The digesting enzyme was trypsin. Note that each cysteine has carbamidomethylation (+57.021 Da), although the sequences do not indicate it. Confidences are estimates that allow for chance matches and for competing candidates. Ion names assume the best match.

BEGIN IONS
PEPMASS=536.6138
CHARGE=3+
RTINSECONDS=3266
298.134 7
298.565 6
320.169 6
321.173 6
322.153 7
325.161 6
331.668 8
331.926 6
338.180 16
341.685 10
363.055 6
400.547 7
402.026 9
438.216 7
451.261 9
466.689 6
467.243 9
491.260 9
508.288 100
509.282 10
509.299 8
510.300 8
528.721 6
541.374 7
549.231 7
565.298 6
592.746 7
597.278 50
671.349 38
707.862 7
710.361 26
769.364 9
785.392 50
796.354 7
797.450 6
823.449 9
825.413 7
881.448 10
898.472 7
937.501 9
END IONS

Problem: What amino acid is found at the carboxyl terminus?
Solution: It is arginine (R).

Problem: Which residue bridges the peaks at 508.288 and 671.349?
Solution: Subtraction gives 163.061, which matches the residue mass of tyrosine (Y) (163.063).

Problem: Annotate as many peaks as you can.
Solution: 338.18 [y2 +YR], 451.26 [y3 +L], 508.29 [y4 +G], 671.35 [y5 +Y], 785.39 [y6 +N], 898.47 [y7 +L], 597.28 [b5], 710.36 [b6 +L], 823.45 [b7 +L], 937.50 [b8 +N], 320.17 [y2-H2O], 491.26 [y4-NH3], 881.45 [y7-NH3]

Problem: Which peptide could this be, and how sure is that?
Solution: MTHNLLLNYGLYR
Confidence: secure
Competing matches: none close

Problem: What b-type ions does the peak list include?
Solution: b5, b6, b7 and b8.

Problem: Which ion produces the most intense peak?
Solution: For m/z 508.288, the assignment is y4: the last 4 residues (GLYR), charge 1+.

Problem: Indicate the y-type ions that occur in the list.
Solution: y2, y3, y4, y5, y6 and y7.